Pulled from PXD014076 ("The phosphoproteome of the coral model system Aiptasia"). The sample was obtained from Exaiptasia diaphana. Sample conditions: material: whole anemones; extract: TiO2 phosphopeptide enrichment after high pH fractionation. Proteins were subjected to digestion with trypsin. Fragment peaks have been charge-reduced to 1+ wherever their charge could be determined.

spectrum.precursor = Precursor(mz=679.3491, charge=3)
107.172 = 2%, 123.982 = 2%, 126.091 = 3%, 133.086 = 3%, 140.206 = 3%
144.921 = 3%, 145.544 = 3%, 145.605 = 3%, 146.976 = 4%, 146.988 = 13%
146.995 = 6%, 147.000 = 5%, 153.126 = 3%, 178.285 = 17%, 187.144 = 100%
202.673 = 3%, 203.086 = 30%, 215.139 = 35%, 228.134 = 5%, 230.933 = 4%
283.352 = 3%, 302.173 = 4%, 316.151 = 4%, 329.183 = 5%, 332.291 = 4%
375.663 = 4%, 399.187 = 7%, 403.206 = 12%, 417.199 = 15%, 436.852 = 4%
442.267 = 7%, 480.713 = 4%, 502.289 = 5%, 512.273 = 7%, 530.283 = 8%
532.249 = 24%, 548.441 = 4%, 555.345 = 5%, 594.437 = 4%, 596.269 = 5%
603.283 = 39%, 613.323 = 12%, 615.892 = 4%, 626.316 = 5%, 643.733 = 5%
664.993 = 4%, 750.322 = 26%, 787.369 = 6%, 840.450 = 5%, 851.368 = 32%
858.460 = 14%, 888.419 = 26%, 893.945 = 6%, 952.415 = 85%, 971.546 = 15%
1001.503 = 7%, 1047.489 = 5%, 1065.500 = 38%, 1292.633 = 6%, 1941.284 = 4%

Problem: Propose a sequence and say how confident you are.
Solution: TLSDITLNLLTTM(+15.99)AENNR (0.99)

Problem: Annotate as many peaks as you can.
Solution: 187.144 a2, 215.139 b2, 228.134 LN internal, 302.173 b3, 316.151 LSD internal, 329.183 TLN internal, 375.663 y6^2, 399.187 b4-H2O, 403.206 y3, 417.199 b4, 442.267 ITLN internal, 502.289 a5, 512.273 b5-H2O, 530.283 b5, 532.249 y4, 603.283 y5, 613.323 b6-H2O, 750.322 y6, 787.369 y7-CH4SO, 840.450 b8-H2O, 851.368 y7, 858.460 b8, 888.419 y8-CH4SO, 952.415 y8, 971.546 b9, 1001.503 y9-CH4SO, 1047.489 y9-H2O, 1065.500 y9, 1292.633 y11

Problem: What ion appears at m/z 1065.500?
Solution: m/z 1065.500 is y9: the last 9 residues (LTTMAENNR), charge 1+.